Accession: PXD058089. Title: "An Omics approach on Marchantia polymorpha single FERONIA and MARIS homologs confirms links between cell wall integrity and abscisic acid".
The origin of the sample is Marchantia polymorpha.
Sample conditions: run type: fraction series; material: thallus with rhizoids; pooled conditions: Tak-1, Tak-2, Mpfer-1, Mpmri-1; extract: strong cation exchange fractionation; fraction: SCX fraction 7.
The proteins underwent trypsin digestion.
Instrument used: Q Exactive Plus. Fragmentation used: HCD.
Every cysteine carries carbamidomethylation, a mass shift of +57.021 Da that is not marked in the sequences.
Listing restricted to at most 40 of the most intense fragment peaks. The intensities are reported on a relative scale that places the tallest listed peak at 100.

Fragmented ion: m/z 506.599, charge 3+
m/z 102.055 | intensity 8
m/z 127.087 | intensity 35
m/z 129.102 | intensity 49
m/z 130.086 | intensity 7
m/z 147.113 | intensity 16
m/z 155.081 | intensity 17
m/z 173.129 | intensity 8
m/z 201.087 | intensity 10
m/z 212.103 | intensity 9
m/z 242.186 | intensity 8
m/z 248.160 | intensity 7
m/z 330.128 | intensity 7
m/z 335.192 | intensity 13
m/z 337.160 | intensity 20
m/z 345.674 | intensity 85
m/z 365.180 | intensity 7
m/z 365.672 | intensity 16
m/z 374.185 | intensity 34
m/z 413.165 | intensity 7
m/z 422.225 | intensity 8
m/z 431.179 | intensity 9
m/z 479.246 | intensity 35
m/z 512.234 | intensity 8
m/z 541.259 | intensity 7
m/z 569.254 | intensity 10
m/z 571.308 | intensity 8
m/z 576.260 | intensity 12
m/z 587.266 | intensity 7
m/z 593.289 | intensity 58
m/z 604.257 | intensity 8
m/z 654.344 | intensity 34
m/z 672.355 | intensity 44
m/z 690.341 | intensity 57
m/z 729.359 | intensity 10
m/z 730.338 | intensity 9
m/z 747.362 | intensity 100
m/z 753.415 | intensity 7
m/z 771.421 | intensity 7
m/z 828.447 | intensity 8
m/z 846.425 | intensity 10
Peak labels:
ion	m/z
y8	747.362
y7^2+	345.674
y6	593.289
y7	690.341
y1-H2O	129.102
b6	672.355
y5	479.246
GP-CO internal	127.087
y8^2+	374.185
b6-H2O	654.344
y7-NH3^2+	337.160
GP internal	155.081
y1	147.113
y8-NH3^2+	365.672
y3	335.192
y6-NH3	576.260
AE internal	201.087
y8-H2O	729.359
y9	846.425
AEET internal	431.179
y8-NH3	730.338
PN internal	212.103
b2	242.186
b8	828.447
immonium E	102.055
y4	422.225
b5	571.308
AEE internal	330.128
b7	771.421
y2	248.160
y1-NH3	130.086
b7-H2O	753.415
y8-H2O^2+	365.180
Peptide: LKAEETVGPNGSSTK
Posterior probability: 99%
Competing matches: none close
From protein: Glycosyltransferase (AXG93_2145s1990, A0A176VYL1); Measured neutral mass: 1516.775 Da; Stretches of unproven order: L1-K2, A3-E5